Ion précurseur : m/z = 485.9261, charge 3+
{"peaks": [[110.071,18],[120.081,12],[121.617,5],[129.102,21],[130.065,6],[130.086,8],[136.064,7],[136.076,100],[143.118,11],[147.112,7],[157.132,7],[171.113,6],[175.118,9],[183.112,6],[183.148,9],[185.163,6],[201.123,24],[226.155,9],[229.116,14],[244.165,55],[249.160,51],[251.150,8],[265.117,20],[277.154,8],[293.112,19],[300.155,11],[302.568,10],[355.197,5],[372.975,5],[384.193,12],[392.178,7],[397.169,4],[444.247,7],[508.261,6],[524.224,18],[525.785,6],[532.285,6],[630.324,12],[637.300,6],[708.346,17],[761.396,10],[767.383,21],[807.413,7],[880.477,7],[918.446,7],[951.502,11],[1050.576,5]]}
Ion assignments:
110.071 imm H
129.102 y1-H2O
130.086 y1-NH3
136.076 imm Y
143.118 int VA-CO
147.112 y1
171.113 int VA
201.123 int EV-CO
226.155 y2-H2O
229.116 int EV
244.165 y2
249.160 a2
251.150 int IH
265.117 int YE-CO
277.154 b2
293.112 int YE
300.155 int EVA
355.197 y3-H2O
384.193 y6++
392.178 int YEV
444.247 y4
524.224 int HWAE
525.785 y9++
630.324 y5
767.383 y6
880.477 y7
951.502 y8
1050.576 y9
Leading candidate: LYEVAIHWAEPK [almost certain, 99%]
Chemical formula: C70H102N16O18 | Monoisotopic mass: 1454.7558 Da | Mass error: +0.5 ppm | Share of listed intensity explained: 77% | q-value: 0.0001 | Source protein: Beta-lactamase-related domain-containing protein (ASPBRDRAFT_49174, A0A1L9U3N7) | Species: Aspergillus brasiliensis | Neutral mass: 1454.756 Da | Order not fixed by the main ion series: L1-Y2, A9-E10

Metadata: Derived from Aspergillus brasiliensis CBS 101740. The sample: strain: CBS 101740; material: conidia; treatment: pulsed light; dose: 1.24 J/cm2. Digestion: trypsin. Which instrument? Q Exactive HF.